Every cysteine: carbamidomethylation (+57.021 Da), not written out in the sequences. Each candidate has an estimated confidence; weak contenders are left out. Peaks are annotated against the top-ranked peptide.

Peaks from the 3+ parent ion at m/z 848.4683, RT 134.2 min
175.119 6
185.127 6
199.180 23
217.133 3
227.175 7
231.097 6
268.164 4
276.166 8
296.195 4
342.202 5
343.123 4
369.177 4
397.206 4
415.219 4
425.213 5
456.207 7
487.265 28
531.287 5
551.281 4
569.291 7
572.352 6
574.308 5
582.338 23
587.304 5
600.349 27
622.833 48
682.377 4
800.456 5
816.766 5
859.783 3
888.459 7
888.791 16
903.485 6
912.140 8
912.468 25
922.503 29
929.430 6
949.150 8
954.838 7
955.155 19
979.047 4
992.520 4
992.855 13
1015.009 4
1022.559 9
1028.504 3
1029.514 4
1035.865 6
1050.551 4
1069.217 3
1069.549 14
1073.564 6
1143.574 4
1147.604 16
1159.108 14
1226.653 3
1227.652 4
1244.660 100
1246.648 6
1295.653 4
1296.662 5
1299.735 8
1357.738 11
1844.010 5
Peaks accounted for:
175.12,y1
531.29,y5
903.49,y9
1050.55,y10
1147.60,y11
574.31,y11^2
1244.66,y12
622.83,y12^2
1357.74,y13
1844.01,y18
922.50,y18^2
979.05,y19^2
1022.56,y20^2
1159.11,y23^2
227.18,b2
342.20,b3
587.30,b6
1299.74,b13
415.22,y8-17^2
1226.65,y12-18
569.29,b6-18
682.38,b7-18
199.18,a2
487.27,int. PFGGK
600.35,int. PFGGKI
1227.65,y12-18 isotope
Peptide matches: {"LIDSASLPFGGKIPPFGTTIGIGER": "99%"}
Elemental formula: C117H187N29O34; Theoretical neutral mass: 2542.3795 Da; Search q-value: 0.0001; Residues whose order the peaks leave open: S4-A5, P8-K12, G17-I20, G21-E24

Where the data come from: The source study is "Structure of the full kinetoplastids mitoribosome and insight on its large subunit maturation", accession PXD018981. Species in the dataset: Leishmania tarentolae and Trypanosoma cruzi cruzi. Cleavage enzyme: trypsin. Measured on Q Exactive.